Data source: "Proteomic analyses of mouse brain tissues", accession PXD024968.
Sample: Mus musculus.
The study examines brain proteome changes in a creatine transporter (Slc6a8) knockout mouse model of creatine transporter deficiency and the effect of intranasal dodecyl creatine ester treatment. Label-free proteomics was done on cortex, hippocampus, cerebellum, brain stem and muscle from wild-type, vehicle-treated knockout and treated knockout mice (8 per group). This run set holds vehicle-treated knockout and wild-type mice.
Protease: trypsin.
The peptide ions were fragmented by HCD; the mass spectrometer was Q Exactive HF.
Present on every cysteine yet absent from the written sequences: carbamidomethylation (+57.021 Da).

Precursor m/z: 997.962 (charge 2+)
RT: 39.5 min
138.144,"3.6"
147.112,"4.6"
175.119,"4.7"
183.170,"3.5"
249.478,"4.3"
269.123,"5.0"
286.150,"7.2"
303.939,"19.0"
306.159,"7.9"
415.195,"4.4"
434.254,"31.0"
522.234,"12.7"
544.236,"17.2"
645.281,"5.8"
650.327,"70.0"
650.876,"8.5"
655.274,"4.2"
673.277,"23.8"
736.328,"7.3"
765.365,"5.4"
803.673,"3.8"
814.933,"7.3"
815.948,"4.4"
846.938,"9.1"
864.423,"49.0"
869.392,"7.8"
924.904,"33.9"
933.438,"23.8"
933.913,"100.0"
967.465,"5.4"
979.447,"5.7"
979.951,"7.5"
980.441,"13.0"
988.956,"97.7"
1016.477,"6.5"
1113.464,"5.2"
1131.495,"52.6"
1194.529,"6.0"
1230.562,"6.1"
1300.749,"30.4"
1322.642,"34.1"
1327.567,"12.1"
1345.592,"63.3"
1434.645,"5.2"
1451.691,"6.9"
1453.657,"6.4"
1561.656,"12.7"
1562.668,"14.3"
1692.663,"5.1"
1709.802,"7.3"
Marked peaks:
| m/z | ion |
|---|---|
| 147.112 | y1 +K |
| 434.254 | y3 +MR |
| 650.327 | y5 +SE |
| 765.365 | y6 +D |
| 864.423 | y7 +V |
| 979.447 | y8 +D |
| 1322.642 | y11 +PVF |
| 1451.691 | y12 +E |
| 933.438 | y15++ +REE |
| 286.150 | b2 +ER |
| 415.195 | b3 +E |
| 544.236 | b4 +E |
| 673.277 | b5 +E |
| 869.392 | b7 +PV |
| 1016.477 | b8 +F |
| 1131.495 | b9 +D |
| 1230.562 | b10 +V |
| 1345.592 | b11 +D |
| 1561.656 | b13 +SE |
| 924.904 | b15++ +MR |
| 1434.645 | y12-NH3 |
| 269.123 | b2-NH3 |
| 655.274 | b5-H2O |
| 1327.567 | b11-H2O |
| 645.281 | a5 |
| 988.956 | prec-H2O++ |
| 1562.668 | b13 13C |
Candidate: EREEEPVFDVDSEMRK (almost certain, 99%)
PTMs: none; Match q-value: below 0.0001; From protein: Titin (Ttn, A2ASS6); Measured neutral mass: 1993.909 Da